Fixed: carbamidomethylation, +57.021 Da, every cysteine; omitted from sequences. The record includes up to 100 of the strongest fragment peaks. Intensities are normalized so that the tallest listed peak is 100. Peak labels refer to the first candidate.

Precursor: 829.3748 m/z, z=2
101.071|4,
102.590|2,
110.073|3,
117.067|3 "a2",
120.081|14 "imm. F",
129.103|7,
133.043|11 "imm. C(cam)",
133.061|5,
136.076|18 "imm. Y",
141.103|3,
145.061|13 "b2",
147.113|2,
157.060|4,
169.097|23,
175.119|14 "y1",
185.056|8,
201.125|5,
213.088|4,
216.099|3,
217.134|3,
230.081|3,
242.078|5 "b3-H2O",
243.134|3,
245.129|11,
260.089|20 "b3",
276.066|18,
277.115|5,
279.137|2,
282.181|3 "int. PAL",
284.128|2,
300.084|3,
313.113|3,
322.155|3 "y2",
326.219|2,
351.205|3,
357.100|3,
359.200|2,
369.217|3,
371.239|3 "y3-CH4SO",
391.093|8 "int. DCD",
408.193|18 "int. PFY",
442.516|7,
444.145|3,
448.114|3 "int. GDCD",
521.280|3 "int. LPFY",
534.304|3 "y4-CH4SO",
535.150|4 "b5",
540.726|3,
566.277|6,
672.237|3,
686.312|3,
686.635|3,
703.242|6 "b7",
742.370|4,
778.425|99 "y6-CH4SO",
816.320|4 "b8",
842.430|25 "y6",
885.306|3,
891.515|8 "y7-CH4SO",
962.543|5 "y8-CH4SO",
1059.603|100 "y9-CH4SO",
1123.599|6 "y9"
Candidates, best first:
- SGDCDPALPFYIM[Oxidation]R	firm
Monoisotopic mass: 1656.7276 Da; Share of listed intensity explained: 70%; Bonds covered: 7 of 13; Neutral mass: 1656.735 Da; Residues the ladder does not order: S1-G2, C4-D5, P6-A7, P9-I12

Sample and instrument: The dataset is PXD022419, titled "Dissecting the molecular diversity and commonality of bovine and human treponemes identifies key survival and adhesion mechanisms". Sample details: organism: Treponema sp. T19; material: cell pellet. Proteins were subjected to digestion with trypsin. Instrument = Q Exactive.